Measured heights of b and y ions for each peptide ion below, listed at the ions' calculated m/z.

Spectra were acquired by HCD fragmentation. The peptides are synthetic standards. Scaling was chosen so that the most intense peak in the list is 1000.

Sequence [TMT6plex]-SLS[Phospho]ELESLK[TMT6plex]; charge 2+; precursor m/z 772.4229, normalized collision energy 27
1. 317.202=300 b1
2. 376.276=1000 y1
3. 430.286=470 b2
4. 489.360=310 y2
5. 576.392=910 y3
6. 597.285=110 b3
7. 705.434=650 y4
8. 726.327=200 b4
9. 818.518=590 y5
10. 839.411=410 b5
11. 947.561=650 y6
12. 968.454=450 b6
13. 1114.559=120 y7

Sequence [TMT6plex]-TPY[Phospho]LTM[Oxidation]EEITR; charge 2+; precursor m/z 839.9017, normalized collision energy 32
1. 175.119=160 y1
2. 276.167=60 y2
3. 331.218=1000 b1
4. 389.251=110 y3
5. 518.293=130 y4
6. 647.336=40 y5
7. 671.300=10 b3
8. 674.796=120 y10²⁺
9. 784.384=30 b4
10. 794.371=20 y6
11. 885.432=30 b5
12. 895.419=20 y7
13. 1008.503=10 y8
14. 1161.510=10 b7
15. 1290.553=20 b8
16. 1348.585=210 y10
17. 1403.637=10 b9
18. 1504.684=10 b10

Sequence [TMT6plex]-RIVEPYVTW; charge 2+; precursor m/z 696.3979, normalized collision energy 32
1. 205.097=490 y1
2. 306.145=760 y2
3. 364.237=200 b4²⁺
4. 386.271=50 b1
5. 405.213=20 y3
6. 412.763=360 b5²⁺
7. 494.295=1000 b6²⁺
8. 499.355=20 b2
9. 543.829=950 b7²⁺
10. 594.353=650 b8²⁺
11. 598.424=70 b3
12. 665.329=80 y5
13. 727.466=430 b4
14. 824.519=30 b5
15. 987.582=790 b6
16. 1086.651=580 b7
17. 1187.699=190 b8

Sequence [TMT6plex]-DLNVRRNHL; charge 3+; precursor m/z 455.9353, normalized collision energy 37
1. 132.102=315 y1
2. 269.161=274 y2
3. 345.197=1000 b1
4. 414.250=123 b5²⁺
5. 454.762=247 y7²⁺
6. 458.281=479 b2
7. 492.301=425 b6²⁺
8. 511.304=671 y8²⁺
9. 539.305=151 y4
10. 549.323=452 b7²⁺
11. 572.324=644 b3
12. 671.393=137 b4

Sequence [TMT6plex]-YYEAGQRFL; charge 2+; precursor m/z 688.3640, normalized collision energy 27
1. 132.102=20 y1
2. 279.170=160 y2
3. 393.234=440 b1
4. 435.271=50 y3
5. 549.282=1000 b7²⁺
6. 556.297=150 b2
7. 620.352=90 y5
8. 622.817=470 b8²⁺
9. 685.339=810 b3
10. 691.389=720 y6
11. 756.377=230 b4
12. 813.398=90 b5
13. 820.431=100 y7
14. 941.457=120 b6
15. 983.495=330 y8

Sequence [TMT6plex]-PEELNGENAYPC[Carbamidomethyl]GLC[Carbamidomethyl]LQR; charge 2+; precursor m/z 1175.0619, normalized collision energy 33
1. 175.119=250 y1
2. 456.266=312 b2
3. 576.292=125 y4
4. 585.308=500 b3
5. 698.392=312 b4
6. 746.398=125 y6
7. 812.435=250 b5
8. 869.457=125 b6
9. 998.499=188 b7
10. 1003.481=750 y8
11. 1112.542=188 b8
12. 1166.545=1000 y9
13. 1183.579=312 b9
14. 1237.582=125 y10
15. 1346.643=375 b10
16. 1351.625=125 y11
17. 1537.689=125 y13
18. 1651.732=62 y14

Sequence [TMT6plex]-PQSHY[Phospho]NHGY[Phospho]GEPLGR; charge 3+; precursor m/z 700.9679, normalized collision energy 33
1. 175.119=460 y1
2. 232.140=250 y2
3. 340.190=140 b4²⁺
4. 442.277=980 y4
5. 455.282=180 b2
6. 461.705=160 b5²⁺
7. 518.726=360 b6²⁺
8. 533.229=600 y9²⁺
9. 542.314=120 b3
10. 571.320=70 y5
11. 587.256=670 b7²⁺
12. 590.251=300 y10²⁺
13. 615.766=320 b8²⁺
14. 628.341=340 y6
15. 711.766=200 y11²⁺
16. 737.281=350 b9²⁺
17. 765.792=100 b10²⁺
18. 823.811=100 y13²⁺
19. 830.313=800 b11²⁺
20. 871.371=200 y7
21. 922.402=130 b5
22. 928.392=1000 y8
23. 963.892=220 b14²⁺
24. 1036.445=310 b6
25. 1065.451=130 y9
26. 1179.494=80 y10

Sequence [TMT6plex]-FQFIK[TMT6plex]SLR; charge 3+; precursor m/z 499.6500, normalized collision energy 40
1. 175.119=1000 y1
2. 288.203=70 y2
3. 366.750=30 y4²⁺
4. 375.235=120 y3
5. 377.239=290 b1
6. 423.292=40 y5²⁺
7. 496.826=100 y6²⁺
8. 505.297=580 b2
9. 560.856=220 y7²⁺
10. 561.857=440 b5²⁺
11. 605.373=300 b6²⁺
12. 652.366=420 b3
13. 661.915=210 b7²⁺
14. 732.493=60 y4
15. 765.450=150 b4
16. 845.577=50 y5
17. 992.645=80 y6
18. 1120.704=60 y7
19. 1122.708=10 b5

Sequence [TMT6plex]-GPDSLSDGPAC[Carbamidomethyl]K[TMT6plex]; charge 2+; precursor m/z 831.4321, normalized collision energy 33
1. 287.192=130 b1
2. 376.276=170 y1
3. 499.271=630 b3
4. 536.306=140 y2
5. 586.303=100 b4
6. 607.344=20 y3
7. 688.340=30 y11²⁺
8. 699.387=100 b5
9. 704.396=90 y4
10. 761.418=1000 y5
11. 786.419=100 b6
12. 876.445=80 y6
13. 901.446=700 b7
14. 958.468=60 b8
15. 963.477=120 y7
16. 1055.521=10 b9
17. 1076.561=40 y8
18. 1126.558=30 b10
19. 1163.593=170 y9
20. 1286.588=20 b11
21. 1375.672=20 y11